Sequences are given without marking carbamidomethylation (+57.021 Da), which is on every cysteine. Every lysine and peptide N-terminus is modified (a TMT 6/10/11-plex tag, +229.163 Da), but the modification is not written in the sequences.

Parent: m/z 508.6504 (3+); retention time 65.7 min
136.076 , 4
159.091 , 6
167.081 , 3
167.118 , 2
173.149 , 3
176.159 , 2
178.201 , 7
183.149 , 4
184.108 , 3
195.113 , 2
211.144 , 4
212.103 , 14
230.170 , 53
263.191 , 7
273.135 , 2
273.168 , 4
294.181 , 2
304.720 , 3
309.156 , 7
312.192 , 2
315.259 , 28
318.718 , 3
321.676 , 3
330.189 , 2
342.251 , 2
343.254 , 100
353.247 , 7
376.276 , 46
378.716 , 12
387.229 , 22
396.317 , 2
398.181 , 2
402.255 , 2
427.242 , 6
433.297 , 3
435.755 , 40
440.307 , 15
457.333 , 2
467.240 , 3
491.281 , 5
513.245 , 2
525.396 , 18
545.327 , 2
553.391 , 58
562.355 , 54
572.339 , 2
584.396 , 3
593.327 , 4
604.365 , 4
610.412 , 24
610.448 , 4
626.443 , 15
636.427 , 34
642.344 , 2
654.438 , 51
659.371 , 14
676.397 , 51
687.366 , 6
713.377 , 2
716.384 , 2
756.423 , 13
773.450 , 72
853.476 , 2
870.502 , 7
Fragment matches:
343.254 b1
773.450 y4
553.391 b3
562.355 y2
230.170 tag ion
676.397 y3
654.438 b4
376.276 y1
435.755 y5(2+)
636.427 b4-H2O
315.259 a1
387.229 y4(2+)
525.396 a3
440.307 b2
626.443 a4
659.371 y3-NH3
212.103 int(PN)
756.423 y4-NH3
378.716 y4-NH3(2+)
309.156 int(PPN)
870.502 y5
427.242 y5-NH3(2+)
159.091 imm W
273.168 y2-NH3(2+)
183.149 int(PL-CO)
211.144 int(PL)
184.108 int(PN-CO)
330.189 y3-NH3(2+)
853.476 y5-NH3
195.113 int(PP)
545.327 y2-NH3
294.181 int(PLT-H2O)
312.192 int(PLT)
167.118 int(PP-CO)
398.181 int(PNW)
Sequence: LPLTPPNWK
Estimated confidence: very strong, 99%
Modifications: only the fixed ones
Chemical formula: C68[13C]8H120N14[15N]2O16
Theoretical neutral mass: 1522.9277 Da
Cleavages seen: 8 of 8
Organism: Mus musculus
Measured neutral mass: 1522.929 Da

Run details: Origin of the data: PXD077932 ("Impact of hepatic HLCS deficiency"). Taxonomy: Mus musculus. Digestion: trypsin. Spectra were acquired by HCD fragmentation; the instrument was Orbitrap Fusion Lumos.